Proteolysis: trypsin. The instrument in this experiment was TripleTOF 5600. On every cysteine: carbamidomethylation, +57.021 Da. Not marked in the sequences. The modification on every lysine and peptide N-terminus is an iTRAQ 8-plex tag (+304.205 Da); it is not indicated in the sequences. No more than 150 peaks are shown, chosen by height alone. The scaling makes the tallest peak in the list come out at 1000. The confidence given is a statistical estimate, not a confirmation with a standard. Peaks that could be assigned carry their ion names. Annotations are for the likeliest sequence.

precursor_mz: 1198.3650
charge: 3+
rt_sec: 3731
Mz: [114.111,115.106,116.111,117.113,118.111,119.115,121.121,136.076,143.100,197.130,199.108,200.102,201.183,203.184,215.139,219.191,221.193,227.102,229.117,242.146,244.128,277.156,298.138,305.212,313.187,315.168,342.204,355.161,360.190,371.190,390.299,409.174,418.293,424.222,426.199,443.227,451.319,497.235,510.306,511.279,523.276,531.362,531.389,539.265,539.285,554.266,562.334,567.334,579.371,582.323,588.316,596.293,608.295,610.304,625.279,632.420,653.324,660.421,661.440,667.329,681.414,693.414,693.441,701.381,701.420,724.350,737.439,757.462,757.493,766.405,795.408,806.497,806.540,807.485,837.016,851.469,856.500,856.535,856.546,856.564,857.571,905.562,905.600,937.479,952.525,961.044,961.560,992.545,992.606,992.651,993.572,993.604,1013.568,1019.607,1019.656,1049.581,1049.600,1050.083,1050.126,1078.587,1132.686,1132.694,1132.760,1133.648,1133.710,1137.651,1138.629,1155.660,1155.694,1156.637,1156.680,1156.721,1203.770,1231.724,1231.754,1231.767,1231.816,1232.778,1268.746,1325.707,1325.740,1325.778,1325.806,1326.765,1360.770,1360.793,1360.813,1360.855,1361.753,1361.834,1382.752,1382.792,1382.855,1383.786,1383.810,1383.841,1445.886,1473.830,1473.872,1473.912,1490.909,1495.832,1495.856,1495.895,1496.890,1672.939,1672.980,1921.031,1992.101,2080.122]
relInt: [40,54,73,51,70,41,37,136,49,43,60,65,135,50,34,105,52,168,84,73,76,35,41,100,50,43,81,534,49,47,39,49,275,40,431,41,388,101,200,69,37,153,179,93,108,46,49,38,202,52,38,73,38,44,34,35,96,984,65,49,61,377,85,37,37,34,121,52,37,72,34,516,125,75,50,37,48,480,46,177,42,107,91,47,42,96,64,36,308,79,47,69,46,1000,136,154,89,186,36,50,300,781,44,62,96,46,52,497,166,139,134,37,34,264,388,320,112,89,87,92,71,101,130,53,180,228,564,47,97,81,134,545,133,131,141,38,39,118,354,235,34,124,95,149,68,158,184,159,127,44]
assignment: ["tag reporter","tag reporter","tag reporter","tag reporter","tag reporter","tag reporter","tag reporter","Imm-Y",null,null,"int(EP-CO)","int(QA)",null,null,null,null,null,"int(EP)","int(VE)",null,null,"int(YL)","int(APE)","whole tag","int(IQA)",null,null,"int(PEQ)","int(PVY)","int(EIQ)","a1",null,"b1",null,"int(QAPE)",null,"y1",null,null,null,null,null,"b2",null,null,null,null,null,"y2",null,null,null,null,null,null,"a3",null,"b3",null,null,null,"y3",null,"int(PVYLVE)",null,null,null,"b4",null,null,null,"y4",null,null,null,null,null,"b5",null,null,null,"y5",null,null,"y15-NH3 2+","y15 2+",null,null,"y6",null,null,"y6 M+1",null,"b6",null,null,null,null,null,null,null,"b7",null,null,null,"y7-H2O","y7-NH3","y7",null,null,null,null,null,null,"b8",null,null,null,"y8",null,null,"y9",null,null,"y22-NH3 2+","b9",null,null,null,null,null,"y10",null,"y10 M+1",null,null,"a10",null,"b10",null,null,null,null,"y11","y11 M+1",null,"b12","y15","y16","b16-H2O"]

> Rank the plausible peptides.
LLEPVYLVEIQAPEQALGGIYSVLNQK
Match probability: 0.99

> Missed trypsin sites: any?
Missed cleavages: none.